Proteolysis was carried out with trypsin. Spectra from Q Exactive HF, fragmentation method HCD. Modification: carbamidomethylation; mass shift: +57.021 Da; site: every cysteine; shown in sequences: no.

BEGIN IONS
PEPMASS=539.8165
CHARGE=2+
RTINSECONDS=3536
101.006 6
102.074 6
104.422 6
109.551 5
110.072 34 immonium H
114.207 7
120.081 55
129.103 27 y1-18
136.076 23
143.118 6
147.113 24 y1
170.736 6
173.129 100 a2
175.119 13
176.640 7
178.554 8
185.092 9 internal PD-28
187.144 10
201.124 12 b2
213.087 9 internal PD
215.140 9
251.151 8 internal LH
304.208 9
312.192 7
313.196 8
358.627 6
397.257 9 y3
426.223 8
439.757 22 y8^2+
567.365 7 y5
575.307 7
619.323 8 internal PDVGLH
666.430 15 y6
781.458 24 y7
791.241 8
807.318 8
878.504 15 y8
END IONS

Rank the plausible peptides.
SIPDVGLHLK - secure

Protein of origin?
Neuroblast differentiation-associated protein AHNAK (AHNAK, Q09666), residues 1452 to 1461.

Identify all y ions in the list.
y1, y3, y5, y6, y7 and y8.